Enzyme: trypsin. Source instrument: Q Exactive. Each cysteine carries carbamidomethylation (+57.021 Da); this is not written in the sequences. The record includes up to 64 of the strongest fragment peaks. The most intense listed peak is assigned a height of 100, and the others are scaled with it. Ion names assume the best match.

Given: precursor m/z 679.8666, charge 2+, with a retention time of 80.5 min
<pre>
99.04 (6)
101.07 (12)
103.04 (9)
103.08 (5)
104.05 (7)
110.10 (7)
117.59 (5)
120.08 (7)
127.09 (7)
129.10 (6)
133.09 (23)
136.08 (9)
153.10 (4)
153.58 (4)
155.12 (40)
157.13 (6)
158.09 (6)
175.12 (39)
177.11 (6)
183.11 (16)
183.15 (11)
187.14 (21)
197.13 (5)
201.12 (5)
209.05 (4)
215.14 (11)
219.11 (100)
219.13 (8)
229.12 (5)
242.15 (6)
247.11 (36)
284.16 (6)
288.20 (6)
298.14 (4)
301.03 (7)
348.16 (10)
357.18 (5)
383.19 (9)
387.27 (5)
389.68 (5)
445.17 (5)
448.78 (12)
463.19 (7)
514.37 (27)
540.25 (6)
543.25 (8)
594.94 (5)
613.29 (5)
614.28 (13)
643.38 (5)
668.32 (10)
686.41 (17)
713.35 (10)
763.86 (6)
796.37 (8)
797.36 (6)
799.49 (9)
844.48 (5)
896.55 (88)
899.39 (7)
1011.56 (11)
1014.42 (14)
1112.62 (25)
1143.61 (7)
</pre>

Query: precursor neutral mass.
The calculation (m/z − 1.00728) × 2 returns 1357.719 Da.

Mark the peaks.
104.05: M immonium; 158.09: y1-17; 175.12: y1; 183.11: b2-64; 201.12: internal-VT; 219.11: a2; 229.12: internal-DL; 247.11: b2; 284.16: b3-64; 288.20: y2; 348.16: b3; 383.19: internal-DPIG; 445.17: b4-18; 448.78: y8^2+; 463.19: b4; 514.37: y4; 686.41: y6; 896.55: y8; 1112.62: y10

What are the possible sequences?
M[Oxidation]VTDPIGDLLIR
Estimated confidence: 0.99
Next best: none

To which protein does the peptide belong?
Small ribosomal subunit protein uS8 (rpsH, A0A0K2G9M0), residues 1 to 12.

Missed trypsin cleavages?
There are none.

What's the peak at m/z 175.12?
The m/z 175.12 peak is y1, meaning the last residue (R), charge 1+.